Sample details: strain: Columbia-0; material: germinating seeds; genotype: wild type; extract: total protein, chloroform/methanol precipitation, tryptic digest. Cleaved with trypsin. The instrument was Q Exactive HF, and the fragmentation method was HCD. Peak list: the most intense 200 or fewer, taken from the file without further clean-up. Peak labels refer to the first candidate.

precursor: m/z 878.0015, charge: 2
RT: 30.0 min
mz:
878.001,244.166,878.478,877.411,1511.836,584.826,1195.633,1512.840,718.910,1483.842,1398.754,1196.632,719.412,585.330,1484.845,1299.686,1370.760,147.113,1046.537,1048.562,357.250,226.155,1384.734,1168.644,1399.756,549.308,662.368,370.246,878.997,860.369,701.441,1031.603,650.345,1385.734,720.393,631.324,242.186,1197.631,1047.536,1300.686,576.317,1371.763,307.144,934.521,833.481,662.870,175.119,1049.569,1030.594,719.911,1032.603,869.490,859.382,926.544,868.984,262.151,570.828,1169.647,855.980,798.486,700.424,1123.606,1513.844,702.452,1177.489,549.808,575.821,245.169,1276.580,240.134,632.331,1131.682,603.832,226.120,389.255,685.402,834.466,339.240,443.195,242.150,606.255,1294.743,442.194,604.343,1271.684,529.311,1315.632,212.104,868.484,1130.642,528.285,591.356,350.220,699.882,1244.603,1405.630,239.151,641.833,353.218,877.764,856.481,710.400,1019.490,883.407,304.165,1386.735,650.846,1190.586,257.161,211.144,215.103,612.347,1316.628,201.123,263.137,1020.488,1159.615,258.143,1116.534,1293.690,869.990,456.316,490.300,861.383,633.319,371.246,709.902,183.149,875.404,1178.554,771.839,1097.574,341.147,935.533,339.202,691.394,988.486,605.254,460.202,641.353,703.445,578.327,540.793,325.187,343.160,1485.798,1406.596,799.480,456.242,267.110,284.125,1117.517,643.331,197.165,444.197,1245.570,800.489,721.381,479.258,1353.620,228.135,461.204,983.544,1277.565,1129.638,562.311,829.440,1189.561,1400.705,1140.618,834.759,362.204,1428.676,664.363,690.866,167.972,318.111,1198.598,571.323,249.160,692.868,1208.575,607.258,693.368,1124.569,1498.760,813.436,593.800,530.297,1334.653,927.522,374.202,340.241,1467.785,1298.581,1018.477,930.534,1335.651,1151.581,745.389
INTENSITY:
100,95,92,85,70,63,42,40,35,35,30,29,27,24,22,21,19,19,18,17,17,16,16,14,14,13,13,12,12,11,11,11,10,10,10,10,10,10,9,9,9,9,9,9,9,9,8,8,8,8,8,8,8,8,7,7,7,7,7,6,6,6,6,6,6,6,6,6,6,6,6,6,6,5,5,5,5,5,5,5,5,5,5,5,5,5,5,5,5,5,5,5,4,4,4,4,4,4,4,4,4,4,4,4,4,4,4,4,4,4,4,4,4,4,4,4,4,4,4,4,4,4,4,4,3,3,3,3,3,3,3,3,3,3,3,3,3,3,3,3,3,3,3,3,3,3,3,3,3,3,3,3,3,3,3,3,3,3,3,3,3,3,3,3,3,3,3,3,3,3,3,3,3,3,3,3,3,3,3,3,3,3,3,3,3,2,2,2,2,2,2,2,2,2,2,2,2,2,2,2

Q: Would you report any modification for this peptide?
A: No.

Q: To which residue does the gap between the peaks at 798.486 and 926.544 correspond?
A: The residue matching the gap of 128.058 is glutamine (Q), residue mass 128.059.

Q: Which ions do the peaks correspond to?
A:
ion	m/z
y1 +K	147.113
y2 +P	244.166
y3 +L	357.250
y4 +V	456.316
y14	1483.842
b2 +LS	201.123
b5 +ATR	529.311
b7 +GV	685.402
b8 +L	798.486
b9 +Q	926.544
b11²⁺ +GN	549.308
b12 +A	1168.644
b12²⁺	584.826
b13 +M	1299.686
b13²⁺	650.345
b14 +V	1398.754
b14²⁺	699.882
b15 +L	1511.836
y2-H2O	226.155
y3-H2O	339.240
b11-NH3²⁺	540.793
b12-H2O²⁺	575.821
b12-NH3²⁺	576.317
b13-NH3²⁺	641.833
a13	1271.684
a14	1370.760
p²⁺	878.001
internal-LP-CO	183.149
internal-LP	211.144
internal-LQ	242.150
y2+i	245.169
y3-H2O+i	340.241
b11²⁺+i	549.808
b12²⁺+i	585.330
b13²⁺+i	650.846
b12+i	1169.647
b13+i	1300.686
a14+i	1371.763
b14+i	1399.756
y14+i	1484.845
b15+i	1512.840
b15+2i	1513.844

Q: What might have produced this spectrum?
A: LSATRGVLQGNAMVLPK (secure)

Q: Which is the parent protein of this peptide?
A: 12S seed storage protein CRC (CRC, Q96318), residues 380 to 396; number of other genes with the same peptide: 2.